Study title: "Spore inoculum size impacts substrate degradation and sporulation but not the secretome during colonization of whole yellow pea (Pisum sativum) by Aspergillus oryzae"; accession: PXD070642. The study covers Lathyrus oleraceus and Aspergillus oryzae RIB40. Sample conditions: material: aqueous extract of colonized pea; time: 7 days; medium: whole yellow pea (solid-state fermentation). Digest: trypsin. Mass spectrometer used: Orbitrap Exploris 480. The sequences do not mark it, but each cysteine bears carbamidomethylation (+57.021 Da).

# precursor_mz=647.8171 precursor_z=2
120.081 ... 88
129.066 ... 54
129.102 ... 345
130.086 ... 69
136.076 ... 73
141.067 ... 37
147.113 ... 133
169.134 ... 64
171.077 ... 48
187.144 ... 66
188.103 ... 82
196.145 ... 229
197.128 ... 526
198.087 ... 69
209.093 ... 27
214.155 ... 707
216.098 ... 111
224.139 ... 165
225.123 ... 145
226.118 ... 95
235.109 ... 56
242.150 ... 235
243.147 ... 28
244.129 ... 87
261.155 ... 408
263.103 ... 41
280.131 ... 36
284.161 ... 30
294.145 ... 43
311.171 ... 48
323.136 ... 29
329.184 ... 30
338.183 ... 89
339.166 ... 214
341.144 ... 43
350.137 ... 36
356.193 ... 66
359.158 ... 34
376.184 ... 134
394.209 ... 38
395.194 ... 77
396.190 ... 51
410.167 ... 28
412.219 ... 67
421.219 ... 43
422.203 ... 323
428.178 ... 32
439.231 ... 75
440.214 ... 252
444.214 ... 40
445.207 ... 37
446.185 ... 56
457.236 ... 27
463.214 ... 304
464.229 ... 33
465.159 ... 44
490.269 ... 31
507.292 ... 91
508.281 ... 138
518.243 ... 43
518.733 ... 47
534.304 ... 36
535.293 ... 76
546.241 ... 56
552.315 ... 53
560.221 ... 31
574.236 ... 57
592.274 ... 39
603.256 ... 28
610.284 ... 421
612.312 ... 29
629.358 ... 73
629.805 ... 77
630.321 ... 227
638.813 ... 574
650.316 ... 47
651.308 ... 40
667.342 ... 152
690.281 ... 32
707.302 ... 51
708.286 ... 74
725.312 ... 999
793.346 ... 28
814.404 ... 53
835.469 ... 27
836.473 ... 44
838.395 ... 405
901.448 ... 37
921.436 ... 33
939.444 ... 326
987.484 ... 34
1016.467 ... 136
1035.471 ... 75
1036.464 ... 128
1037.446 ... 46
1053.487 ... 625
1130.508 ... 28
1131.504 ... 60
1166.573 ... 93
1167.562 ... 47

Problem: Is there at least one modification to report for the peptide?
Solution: No, nothing to report.

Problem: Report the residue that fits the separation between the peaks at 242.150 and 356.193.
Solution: Here the gap is 114.043, a match for asparagine (N) with its residue mass of 114.043.

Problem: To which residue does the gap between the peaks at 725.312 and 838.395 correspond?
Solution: The two peaks differ by 113.083; this matches leucine or isoleucine (L/I), residue mass 113.084.

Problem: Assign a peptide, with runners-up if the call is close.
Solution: QLNTIDFSDNK, 99%

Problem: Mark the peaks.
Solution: y6 at 725.312, a2 at 214.155, y9 at 1053.487, precursor-18(2+) at 638.813, y5 at 610.284, y2 at 261.155, y7 at 838.395, y1-18 at 129.102, y8 at 939.444, y4 at 463.214, b4-17 at 440.214, b2 at 242.150, b3-17 at 339.166, b2-18 at 224.139, b6-18 at 667.342, b2-17 at 225.123, b9-18 at 1016.467, y3 at 376.184, y1 at 147.113, y9-17 at 1036.464, int(NT) at 216.098, y10 at 1166.573, b3-18 at 338.183, F immonium at 120.081, y2-17 at 244.129, int(NT-28) at 188.103, y9-18 at 1035.471, b4-18 at 439.231, y6-17 at 708.286, y1-17 at 130.086, int(NT-18) at 198.087, b3 at 356.193, b10-17 at 1131.504, int(FS) at 235.109, y4-17 at 446.185, b5-18 at 552.315, b7-18 at 814.404, y6-18 at 707.302, int(LNT-18) at 311.171, y9-17(2+) at 518.733, int(DFSD) at 465.159, y9-18(2+) at 518.243, int(DF) at 263.103, y5-18 at 592.274, b8-18 at 901.448, y4-18 at 445.207, int(DFS) at 350.137, y3-17 at 359.158, y8-18 at 921.436, int(LNT) at 329.184, y2-18 at 243.147, b10-18 at 1130.508